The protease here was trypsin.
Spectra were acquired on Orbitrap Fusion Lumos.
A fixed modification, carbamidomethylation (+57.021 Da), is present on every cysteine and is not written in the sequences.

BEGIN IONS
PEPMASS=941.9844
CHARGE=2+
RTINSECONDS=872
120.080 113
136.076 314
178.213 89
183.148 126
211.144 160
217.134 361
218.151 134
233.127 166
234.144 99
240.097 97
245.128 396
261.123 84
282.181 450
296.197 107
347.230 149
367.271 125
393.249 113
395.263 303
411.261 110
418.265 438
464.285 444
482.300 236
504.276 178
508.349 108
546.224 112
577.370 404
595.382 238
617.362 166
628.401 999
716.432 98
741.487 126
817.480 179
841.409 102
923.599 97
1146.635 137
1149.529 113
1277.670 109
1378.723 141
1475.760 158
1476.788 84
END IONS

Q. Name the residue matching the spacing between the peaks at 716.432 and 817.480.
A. Gap of 101.048 observed, consistent with residue mass 101.048 for threonine (T).

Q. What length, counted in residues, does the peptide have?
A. It has 17 residues.

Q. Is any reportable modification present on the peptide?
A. None to report.

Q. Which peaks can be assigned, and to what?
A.
218.151  y(2) +AK
504.276  y(5) +SAQ
617.362  y(6) +L
716.432  y(7) +V
817.480  y(8) +T
1146.635  y(11) +SEI
1277.670  y(12) +M
1378.723  y(13) +T
1475.760  y(14) +P
245.128  b(2) +FP
1149.529  b(10)-H2O
217.134  a(2)
546.224  int. PTMSE
120.080  imm(F)
136.076  imm(Y)

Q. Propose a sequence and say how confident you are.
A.
  FPYPTMSEITVLSAQAK | 0.99

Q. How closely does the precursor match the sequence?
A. theoretical_mz=941.9846; error=-0.2 ppm.